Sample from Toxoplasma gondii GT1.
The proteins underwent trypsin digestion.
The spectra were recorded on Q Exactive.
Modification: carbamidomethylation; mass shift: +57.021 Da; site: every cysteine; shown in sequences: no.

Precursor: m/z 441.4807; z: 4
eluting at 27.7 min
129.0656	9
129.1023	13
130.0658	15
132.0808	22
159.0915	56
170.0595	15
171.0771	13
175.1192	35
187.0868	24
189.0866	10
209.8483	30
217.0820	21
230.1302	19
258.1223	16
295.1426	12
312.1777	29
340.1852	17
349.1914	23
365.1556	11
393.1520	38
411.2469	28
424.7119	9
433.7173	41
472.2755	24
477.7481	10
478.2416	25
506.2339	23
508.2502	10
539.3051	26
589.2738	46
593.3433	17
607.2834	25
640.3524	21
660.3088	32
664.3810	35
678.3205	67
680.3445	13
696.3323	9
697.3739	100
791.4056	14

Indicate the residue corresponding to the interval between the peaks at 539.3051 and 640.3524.
The distance between the peaks is 101.0473, which fits the residue mass of threonine (T), 101.0477.

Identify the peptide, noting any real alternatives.
EGSHITAIAWGTQVHR
Match probability: 99%
Competing matches: -

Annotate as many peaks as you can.
imm W 159.0915 | y1+ 175.1192 | internal AW-CO 230.1302 | internal AW 258.1223 | y2+ 312.1777 | y6-H2O++ 340.1852 | y6++ 349.1914 | b4-H2O+ 393.1520 | y3+ 411.2469 | y7-NH3++ 433.7173 | y8++ 477.7481 | b5-H2O+ 506.2339 | y4+ 539.3051 | b6-H2O+ 607.2834 | y5+ 640.3524 | b7-H2O+ 678.3205 | y6-NH3+ 680.3445 | b7+ 696.3323 | y6+ 697.3739 | b8-H2O+ 791.4056

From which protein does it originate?
3-methyl-2-oxobutanoate dehydrogenase (2-methylpropanoyl-transferring) (TGGT1_314400, A0A125YX30), residues 300 to 315.